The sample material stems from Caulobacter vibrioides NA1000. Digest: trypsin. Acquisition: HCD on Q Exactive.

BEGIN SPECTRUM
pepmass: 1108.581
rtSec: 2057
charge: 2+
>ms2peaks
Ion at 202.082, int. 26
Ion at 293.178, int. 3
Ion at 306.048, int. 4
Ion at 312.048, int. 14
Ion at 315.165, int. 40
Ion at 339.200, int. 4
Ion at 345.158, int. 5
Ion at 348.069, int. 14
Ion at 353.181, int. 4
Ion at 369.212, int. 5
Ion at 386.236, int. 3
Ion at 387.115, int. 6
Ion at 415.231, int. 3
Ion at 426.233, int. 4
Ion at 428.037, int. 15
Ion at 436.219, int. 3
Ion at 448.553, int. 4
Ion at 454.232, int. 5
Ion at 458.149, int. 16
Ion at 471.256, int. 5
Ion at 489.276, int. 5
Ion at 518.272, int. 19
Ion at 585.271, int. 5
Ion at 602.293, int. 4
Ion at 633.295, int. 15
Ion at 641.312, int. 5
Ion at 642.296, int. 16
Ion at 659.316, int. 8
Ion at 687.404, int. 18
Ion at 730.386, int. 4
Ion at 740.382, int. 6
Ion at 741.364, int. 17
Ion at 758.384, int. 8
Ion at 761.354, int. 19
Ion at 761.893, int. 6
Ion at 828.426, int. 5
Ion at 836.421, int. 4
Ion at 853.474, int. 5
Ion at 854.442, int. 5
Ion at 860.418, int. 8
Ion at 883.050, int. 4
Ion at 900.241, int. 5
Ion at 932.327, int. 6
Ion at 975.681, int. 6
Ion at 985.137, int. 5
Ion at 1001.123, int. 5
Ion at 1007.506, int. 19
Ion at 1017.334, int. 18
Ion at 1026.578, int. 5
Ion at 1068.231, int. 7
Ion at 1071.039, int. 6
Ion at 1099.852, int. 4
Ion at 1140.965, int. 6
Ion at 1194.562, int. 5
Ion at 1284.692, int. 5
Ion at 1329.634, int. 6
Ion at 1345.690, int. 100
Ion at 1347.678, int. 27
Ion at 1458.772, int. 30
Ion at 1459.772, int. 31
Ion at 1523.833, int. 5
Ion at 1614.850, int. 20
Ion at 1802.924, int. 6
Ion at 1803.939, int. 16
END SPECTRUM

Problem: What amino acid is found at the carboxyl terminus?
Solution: K, lysine.

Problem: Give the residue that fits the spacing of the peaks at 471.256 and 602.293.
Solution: The separation is 131.037, consistent with methionine (M) at residue mass 131.040.

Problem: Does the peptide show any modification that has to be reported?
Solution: None.

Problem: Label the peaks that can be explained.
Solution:
| m/z | ion |
|---|---|
| 202.082 | b2+ |
| 315.165 | b3+ |
| 339.200 | int PLQ |
| 345.158 | int VGMG |
| 454.232 | b5-NH3+ |
| 471.256 | b5+ |
| 518.272 | y4+ |
| 585.271 | b6-NH3+ |
| 602.293 | b6+ |
| 633.295 | y5+ |
| 641.312 | b7-H2O+ |
| 642.296 | b7-NH3+ |
| 659.316 | b7+ |
| 730.386 | a8+ |
| 740.382 | b8-H2O+ |
| 741.364 | b8-NH3+ |
| 758.384 | b8+ |
| 761.354 | y6+ |
| 854.442 | b9-NH3+ |
| 860.418 | y7+ |
| 1007.506 | y8+ |
| 1345.690 | y11+ |
| 1458.772 | y12+ |
| 1459.772 | y12+ 13C |
| 1614.850 | y14+ |
| 1802.924 | y16+ |

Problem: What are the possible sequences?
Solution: SNLVGMGVLPLQFVQDGWQK
Reliability: 99%
Lower-ranked matches: nothing close

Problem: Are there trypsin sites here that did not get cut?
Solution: Zero.

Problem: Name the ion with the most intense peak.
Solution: Ion: y11+. m/z: 1345.690. Corresponds to the last 11 residues (PLQFVQDGWQK), charge 1+.